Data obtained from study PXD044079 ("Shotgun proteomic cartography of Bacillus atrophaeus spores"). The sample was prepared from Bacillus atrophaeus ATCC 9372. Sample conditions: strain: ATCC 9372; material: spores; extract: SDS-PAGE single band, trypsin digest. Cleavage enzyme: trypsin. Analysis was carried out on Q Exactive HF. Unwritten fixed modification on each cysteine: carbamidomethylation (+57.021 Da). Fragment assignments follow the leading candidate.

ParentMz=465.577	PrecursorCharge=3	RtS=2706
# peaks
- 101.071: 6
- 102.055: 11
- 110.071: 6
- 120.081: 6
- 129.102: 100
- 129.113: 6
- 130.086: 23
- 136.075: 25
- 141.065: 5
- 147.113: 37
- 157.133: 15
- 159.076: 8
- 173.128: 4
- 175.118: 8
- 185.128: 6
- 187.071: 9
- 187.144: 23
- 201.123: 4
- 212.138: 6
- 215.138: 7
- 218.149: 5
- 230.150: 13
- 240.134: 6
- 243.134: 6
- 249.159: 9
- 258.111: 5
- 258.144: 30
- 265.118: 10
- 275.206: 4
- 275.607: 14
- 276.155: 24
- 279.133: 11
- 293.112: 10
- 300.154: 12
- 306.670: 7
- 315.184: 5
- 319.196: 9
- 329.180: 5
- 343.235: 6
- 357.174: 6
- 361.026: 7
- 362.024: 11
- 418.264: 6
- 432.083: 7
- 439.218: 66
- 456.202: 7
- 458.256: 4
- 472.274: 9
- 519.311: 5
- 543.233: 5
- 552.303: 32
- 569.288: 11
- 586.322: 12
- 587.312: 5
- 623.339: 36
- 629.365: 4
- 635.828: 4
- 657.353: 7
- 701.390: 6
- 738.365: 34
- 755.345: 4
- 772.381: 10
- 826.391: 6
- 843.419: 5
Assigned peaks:
m/z 147.113: y1 +K
m/z 276.155: y2 +E
m/z 439.218: y3 +Y
m/z 552.303: y4 +L
m/z 623.339: y5 +A
m/z 738.365: y6 +D
m/z 230.150: b2 +TK
m/z 343.235: b3 +L
m/z 472.274: b4 +E
m/z 586.322: b5 +N
m/z 657.353: b6 +A
m/z 329.180: b6++
m/z 772.381: b7 +D
m/z 843.419: b8 +A
m/z 129.102: y1-H2O
m/z 130.086: y1-NH3
m/z 258.144: y2-H2O
m/z 212.138: b2-H2O
m/z 569.288: b5-NH3
m/z 826.391: b8-NH3
m/z 629.365: a6
m/z 157.133: internal AL-CO
m/z 159.076: internal AD-CO
m/z 185.128: internal AL
m/z 187.071: internal AD
m/z 215.138: internal LE-CO
m/z 243.134: internal LE
m/z 265.118: internal YE-CO
m/z 293.112: internal YE
m/z 300.154: internal DAL
m/z 357.174: internal LEN
m/z 102.055: imm(E)
m/z 136.075: imm(Y)
Candidates:
* TKLENADALYEK 99%
Theoretical neutral mass: 1393.7089 Da; Explained intensity: 74%; Backbone bonds with an ion: 10 of 11